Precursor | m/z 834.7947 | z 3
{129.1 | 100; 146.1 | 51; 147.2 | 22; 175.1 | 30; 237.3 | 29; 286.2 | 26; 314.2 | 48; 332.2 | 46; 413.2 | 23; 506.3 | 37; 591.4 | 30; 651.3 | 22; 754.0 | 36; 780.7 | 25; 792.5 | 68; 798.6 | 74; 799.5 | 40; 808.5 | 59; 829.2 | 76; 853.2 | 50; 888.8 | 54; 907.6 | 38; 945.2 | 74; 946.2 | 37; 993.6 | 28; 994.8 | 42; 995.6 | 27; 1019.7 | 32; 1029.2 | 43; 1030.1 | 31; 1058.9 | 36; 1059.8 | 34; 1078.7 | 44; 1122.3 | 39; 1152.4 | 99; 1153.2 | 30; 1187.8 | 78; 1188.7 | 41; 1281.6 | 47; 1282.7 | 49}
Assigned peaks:
- 808.5: y7
- 907.6: y8
- 853.2: y15(2+)
- 888.8: y16(2+)
- 945.2: y17(2+)
- 994.8: y18(2+)
- 1058.9: y19(2+)
- 1152.4: y21(2+)
- 1187.8: y22(2+)
- 792.5: y22(3+)
- 413.2: b12(3+)
- 754.0: b21(3+)
- 993.6: b19-H2O(2+)
- 129.1: b3(2+) or y1-H2O
- 798.6: b15(2+) or b8
- 829.2: p-H2O(3+)
Match: KAGEEVIAGPERENDVPLVVRPK
Certainty: 0.99
Lower-ranked matches: none in contention
PTMs: none | Formula: C109H184N32O35 | Calculated monoisotopic mass: 2501.3602 Da | Intensity explained: 52% | Observed mass: 2501.362 Da | Order not fixed by the main ion series: G3-E4, G9-R12, E13-D15, P17-R21, P22-K23

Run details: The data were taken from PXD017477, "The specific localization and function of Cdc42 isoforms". Organism of origin: Homo sapiens. Conditions of this sample: strain: HEK; material: cell lysate; extract: GFP-Trap immunoprecipitation, on-bead trypsin/LysC digest; time: 2 days after transfection. The digesting enzyme was trypsin. Spectra were acquired by HCD fragmentation; the instrument was Orbitrap Fusion. Fragment m/z values are accurate only to about 0.5.